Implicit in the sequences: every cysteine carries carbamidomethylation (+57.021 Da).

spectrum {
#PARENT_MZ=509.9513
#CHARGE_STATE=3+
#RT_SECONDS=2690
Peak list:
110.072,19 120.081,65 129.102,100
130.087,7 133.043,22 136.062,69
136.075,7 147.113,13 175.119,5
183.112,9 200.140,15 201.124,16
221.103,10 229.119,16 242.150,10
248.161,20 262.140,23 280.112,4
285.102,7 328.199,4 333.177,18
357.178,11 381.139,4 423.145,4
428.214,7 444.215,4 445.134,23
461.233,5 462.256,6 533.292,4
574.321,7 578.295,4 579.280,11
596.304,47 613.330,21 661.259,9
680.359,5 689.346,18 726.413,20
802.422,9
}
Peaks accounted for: y2+ 262.140 | int(QAK) 328.199 | y3+ 333.177 | int(DLQ) 357.178 | int(DLQA) 428.214 | y4+ 461.233 | y5+ 574.321 | b5-NH3+ 596.304 | b5+ 613.330 | y6+ 689.346 | b6+ 726.413 | y7+ 802.422
Likeliest peptide: KLEQNILDLQAKD 99%
Chemical formula: C66H114N18O23; Precursor error: +1.1 ppm; Share of listed intensity explained: 28%; Cleavages seen: 7 of 12; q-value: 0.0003; Measured neutral mass: 1526.832 Da; Residues the ladder does not order: K1-N5, K12-D13

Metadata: Digestion was done with trypsin.